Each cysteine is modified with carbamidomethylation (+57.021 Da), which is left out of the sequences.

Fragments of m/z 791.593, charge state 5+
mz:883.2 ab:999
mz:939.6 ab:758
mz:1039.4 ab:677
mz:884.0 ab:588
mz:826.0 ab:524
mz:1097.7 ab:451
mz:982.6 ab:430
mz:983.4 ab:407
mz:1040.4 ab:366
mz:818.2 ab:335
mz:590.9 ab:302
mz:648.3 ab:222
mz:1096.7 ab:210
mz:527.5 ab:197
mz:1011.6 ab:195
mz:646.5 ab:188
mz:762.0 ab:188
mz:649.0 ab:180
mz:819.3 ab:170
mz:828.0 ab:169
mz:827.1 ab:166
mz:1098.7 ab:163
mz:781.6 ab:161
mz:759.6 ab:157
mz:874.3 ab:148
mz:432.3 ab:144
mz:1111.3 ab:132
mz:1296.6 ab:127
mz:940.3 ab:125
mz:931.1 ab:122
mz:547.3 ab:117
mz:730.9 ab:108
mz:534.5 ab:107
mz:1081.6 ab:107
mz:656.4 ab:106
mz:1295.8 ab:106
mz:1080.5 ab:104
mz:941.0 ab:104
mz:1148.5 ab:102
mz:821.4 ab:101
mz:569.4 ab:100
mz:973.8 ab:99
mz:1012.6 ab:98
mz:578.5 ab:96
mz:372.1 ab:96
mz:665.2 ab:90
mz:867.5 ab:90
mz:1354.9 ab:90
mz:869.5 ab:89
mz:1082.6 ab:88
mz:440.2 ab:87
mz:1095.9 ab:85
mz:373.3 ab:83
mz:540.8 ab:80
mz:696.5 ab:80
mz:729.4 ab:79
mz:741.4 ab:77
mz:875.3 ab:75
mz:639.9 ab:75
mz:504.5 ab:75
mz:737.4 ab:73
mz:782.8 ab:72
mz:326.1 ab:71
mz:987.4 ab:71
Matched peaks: 432.3 is y3+ +QER, 547.3 is y4+ +D, 646.5 is y5+ +V, 759.6 is y6+ +L, 1011.6 is y8+ +HD, 1354.9 is y11+ +LTE, 826.0 is y14++ +APQ, 883.2 is y15++ +N, 1111.3 is y19++, 737.4 is b6+, 939.6 is b8+ +SD, 534.5 is b9++ +Q, 590.9 is b10++ +L, 1295.8 is b11+ +D, 818.2 is b14++ +PEL, 982.6 is b17++ +VDD, 1039.4 is b18++ +L, 1095.9 is b19++ +L, 987.4 is y17-H2O++, 973.8 is b17-H2O++, 578.5 is a5+, 867.5 is b15++ or b23+++, 1012.6 is y8+ iso1
Best match: RHLQAMSDQLDPELVDDLLNAPQLTEHDLVDQER
Chance of being right: 0.99
Alternatives: none found
Calculated monoisotopic mass: 3952.9225 Da; Backbone bonds with an ion: 17 of 33; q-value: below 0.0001; Observed mass: 3952.929 Da; Stretches of unproven order: R1-M6, S7-D8, P12-L14, A21-Q23, L24-E26, H27-D28, Q32-R34

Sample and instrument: Species: Cutibacterium granulosum DSM 20700. The digestion used trypsin. Data were collected with CID fragmentation on Orbitrap Fusion Lumos. The fragment scans are low resolution (about ±0.5 m/z).